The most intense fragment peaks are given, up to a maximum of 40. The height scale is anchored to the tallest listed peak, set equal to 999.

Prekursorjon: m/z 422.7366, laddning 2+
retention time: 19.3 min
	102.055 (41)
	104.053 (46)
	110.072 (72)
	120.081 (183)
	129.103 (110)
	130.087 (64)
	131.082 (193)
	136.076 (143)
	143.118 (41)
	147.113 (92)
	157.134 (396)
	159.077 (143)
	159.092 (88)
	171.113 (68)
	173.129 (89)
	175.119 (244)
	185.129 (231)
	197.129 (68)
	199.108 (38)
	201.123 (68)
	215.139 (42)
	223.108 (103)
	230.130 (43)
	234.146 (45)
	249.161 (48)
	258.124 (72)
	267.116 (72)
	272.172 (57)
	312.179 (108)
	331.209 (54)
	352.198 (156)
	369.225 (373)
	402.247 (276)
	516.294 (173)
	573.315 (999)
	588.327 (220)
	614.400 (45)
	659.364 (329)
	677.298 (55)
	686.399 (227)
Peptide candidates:
#1 SAIGFPPR [confident]
PTMs: none; Elemental formula: C39H61N11O10; Monoisotopic mass: 843.4603 Da; Mass error: -1.9 ppm; Explained intensity: 59%; Protein match: Chemotaxis protein CheV (VC_2006, Q9KQJ2); Position in protein: 77-84; Species: Vibrio cholerae; Observed mass: 843.459 Da; Residues the ladder does not order: S1-A2
Matched peaks: 573.315 is y5; 157.134 is AI-CO internal; 369.225 is y3; 175.119 is y1; 185.129 is AI internal; 686.399 is y6; 131.082 is a2; 120.081 is imm F; 516.294 is y4; 352.198 is y3-NH3; 159.077 is b2; 171.113 is IG internal; 272.172 is y2; 143.118 is IG-CO internal

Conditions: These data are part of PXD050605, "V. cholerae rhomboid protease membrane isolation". The sample derives from Vibrio cholerae O1 biovar El Tor str. N16961. Experimental condition: strain: N16961; material: membrane fraction; fraction: gel band 10. Protease for the digest: trypsin. MS used: Orbitrap Fusion Lumos.